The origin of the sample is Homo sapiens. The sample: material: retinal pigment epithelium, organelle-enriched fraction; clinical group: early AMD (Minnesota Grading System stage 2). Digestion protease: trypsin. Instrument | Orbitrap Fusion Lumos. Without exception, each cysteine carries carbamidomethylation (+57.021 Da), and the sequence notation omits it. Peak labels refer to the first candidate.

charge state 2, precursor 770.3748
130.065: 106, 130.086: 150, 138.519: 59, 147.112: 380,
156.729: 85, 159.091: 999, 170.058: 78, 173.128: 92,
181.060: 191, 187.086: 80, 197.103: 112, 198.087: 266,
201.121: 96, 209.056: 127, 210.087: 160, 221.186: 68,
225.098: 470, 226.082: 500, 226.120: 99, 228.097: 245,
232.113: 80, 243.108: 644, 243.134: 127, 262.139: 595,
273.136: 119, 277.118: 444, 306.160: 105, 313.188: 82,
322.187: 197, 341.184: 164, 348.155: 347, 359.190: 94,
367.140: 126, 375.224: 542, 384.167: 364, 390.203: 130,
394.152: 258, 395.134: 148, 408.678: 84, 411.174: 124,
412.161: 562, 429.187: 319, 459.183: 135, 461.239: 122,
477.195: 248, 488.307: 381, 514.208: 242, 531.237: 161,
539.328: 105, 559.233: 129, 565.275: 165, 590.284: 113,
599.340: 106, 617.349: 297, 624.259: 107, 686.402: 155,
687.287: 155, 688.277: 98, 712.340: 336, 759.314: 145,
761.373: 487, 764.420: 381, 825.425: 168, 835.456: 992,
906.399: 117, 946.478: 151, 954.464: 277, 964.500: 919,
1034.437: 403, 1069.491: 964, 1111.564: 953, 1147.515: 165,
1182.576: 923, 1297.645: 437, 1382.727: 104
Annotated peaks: 130.086 -> y1-NH3, 147.112 -> y1, 159.091 -> W immonium, 225.098 -> b2-H2O, 226.082 -> b2-NH3, 243.108 -> b2, 243.134 -> EI internal, 262.139 -> y2, 277.118 -> FE internal, 348.155 -> FEA internal, 375.224 -> y3, 390.203 -> FEI internal, 411.174 -> b3-H2O, 412.161 -> b3-NH3, 429.187 -> b3, 461.239 -> AFEI internal, 477.195 -> EAFE internal, 488.307 -> y4, 559.233 -> b4-NH3, 599.340 -> y5-H2O, 617.349 -> y5, 687.287 -> b5-H2O, 688.277 -> b5-NH3, 759.314 -> b6-NH3, 761.373 -> precursor-H2O(2+), 764.420 -> y6, 835.456 -> y7, 946.478 -> y8-H2O, 964.500 -> y8, 1034.437 -> b8-H2O, 1111.564 -> y9, 1147.515 -> b9-H2O, 1297.645 -> y10
Ranked matches: {"QNWFEAFEILDK": "99%"}
PTMs: none; Molecular formula: C73H102N16O21; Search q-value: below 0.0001; Protein match: Probable serine carboxypeptidase CPVL (CPVL, Q9H3G5); Residues: 281-292; Measured neutral mass: 1538.735 Da; Order taken from the database: Q1-N2